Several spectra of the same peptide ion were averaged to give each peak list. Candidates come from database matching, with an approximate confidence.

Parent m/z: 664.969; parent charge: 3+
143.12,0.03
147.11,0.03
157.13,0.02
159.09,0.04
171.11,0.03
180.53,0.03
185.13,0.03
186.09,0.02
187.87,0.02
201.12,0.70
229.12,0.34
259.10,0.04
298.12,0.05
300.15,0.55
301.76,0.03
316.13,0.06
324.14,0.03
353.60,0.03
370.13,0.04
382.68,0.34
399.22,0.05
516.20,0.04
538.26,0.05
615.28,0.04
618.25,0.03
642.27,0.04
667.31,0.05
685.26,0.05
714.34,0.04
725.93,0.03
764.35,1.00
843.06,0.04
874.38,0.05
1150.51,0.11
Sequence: DIAVEWESNGQPENNYK
Match confidence: near certain, 99%
PTMs: none; Chemical formula: C86H125N23O32; Calculated mass: 1991.8861 Da; Intensity explained: 88%; Cleavages seen: 8 of 16; Residues whose order the peaks leave open: D1-I2, E5-W6, S8-Q11, P12-E13, N14-Y16
Fragment ions:
764.35: y6
201.12: a2
300.15: b3
382.68: y6²⁺
229.12: b2
1150.51: y10
316.13: internal EW
399.22: b4
298.12: internal EW-H2O
538.26: y4
714.34: b6
259.10: internal SNG
159.09: Imm-W
618.25: internal PENNY
147.11: y1
185.13: internal IA
171.11: internal AV
143.12: internal AV-CO
157.13: internal IA-CO
186.09: internal GQ

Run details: Peptide fragmentation: HCD.